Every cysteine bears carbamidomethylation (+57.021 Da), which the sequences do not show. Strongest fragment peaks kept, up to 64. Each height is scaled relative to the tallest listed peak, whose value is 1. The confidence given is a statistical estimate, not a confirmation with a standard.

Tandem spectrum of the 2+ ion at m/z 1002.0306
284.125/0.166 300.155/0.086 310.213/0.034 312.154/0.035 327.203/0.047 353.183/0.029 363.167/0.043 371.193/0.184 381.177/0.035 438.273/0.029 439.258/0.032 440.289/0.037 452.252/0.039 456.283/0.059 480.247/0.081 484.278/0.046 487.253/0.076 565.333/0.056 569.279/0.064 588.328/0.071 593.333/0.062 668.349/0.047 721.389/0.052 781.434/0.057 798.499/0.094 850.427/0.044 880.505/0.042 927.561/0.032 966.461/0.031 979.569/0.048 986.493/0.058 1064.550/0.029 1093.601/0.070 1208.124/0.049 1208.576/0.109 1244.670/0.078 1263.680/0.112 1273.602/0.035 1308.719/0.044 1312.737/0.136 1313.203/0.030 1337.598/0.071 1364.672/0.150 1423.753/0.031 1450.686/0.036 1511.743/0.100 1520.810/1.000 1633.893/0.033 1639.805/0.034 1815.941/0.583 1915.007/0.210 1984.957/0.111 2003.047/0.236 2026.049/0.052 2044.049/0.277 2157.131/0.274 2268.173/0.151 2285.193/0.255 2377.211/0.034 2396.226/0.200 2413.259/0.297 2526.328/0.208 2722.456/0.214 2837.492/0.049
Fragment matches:
327.20: b3
440.29: b4
1273.60: y13-CH4SO
1337.60: y13
1450.69: y14
2003.05: precursor
Peptide call: NVILLIGDGM[Oxidation]GDSEITLAR
Certainty: possible
Precursor neutral mass: 2002.047 Da

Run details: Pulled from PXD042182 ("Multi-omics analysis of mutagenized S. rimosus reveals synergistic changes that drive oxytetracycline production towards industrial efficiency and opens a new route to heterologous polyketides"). Source species: Streptomyces rimosus subsp. rimosus. Experimental condition: material: cells. The protease here was trypsin. Recorded on Q Exactive HF. Fragment m/z values are singly charged equivalents where a charge could be assigned, and as recorded otherwise.